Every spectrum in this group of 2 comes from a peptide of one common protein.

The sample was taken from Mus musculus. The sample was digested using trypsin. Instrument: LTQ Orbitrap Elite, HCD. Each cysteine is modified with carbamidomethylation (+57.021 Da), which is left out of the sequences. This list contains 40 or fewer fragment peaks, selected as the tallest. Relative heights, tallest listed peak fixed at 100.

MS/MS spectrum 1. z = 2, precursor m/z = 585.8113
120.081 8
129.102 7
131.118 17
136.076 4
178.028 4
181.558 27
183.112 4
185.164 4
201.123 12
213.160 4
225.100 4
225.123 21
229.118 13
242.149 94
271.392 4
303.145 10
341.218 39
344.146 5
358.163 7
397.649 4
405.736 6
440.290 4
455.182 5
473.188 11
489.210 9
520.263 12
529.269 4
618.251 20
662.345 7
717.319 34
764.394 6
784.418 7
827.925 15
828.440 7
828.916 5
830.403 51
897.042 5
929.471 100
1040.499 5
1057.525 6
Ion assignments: 303.145 = y2 +HF, 489.210 = y4 +AD, 618.251 = y5 +E, 717.319 = y6 +V, 830.403 = y7 +L, 929.471 = y8 +V, 1057.525 = y9 +Q, 529.269 = y9²⁺, 242.149 = b2 +IQ, 341.218 = b3 +V, 1040.499 = y9-NH3, 520.263 = y9-H2O²⁺, 225.123 = b2-NH3, 185.164 = internal VL-CO, 201.123 = internal VE-CO, 213.160 = internal VL, 229.118 = internal VE, 120.081 = F immonium
Top hit: IQVLVEADHF
How sure: confident, 99%

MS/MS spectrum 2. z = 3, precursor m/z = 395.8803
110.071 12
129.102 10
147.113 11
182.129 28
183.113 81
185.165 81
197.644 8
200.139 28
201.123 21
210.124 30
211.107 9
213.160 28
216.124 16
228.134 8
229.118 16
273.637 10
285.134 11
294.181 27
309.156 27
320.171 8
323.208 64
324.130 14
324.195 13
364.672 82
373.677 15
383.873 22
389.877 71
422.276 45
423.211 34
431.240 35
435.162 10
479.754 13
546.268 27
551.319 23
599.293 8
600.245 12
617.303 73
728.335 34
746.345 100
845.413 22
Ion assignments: 147.113 = y1 +K, 294.181 = y2 +F, 431.240 = y3 +H, 216.124 = y3²⁺, 546.268 = y4 +D, 273.637 = y4²⁺, 617.303 = y5 +A, 309.156 = y5²⁺, 746.345 = y6 +E, 373.677 = y6²⁺, 845.413 = y7 +V, 423.211 = y7²⁺, 479.754 = y8²⁺ +L, 320.171 = y8³⁺, 228.134 = b2 +QV, 129.102 = y1-H2O, 599.293 = y5-H2O, 728.335 = y6-H2O, 364.672 = y6-H2O²⁺, 210.124 = b2-H2O, 211.107 = b2-NH3, 323.208 = b3-H2O, 324.195 = b3-NH3, 422.276 = b4-H2O, 551.319 = b5-H2O, 200.139 = a2, 389.877 = p-H2O³⁺, 185.165 = internal VL-CO, 201.123 = internal VE-CO, 213.160 = internal VL, 229.118 = internal VE, 285.134 = internal HF, 324.130 = internal ADH, 110.071 = H immonium
Top hit: QVLVEADHFK
How sure: confident, 99%

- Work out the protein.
  Galectin-3 (Lgals3, P16110).

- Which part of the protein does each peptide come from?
  IQVLVEADHF (214-223), QVLVEADHFK (215-224).

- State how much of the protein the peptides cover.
  The covered part amounts to 11 of 264 residues (4%).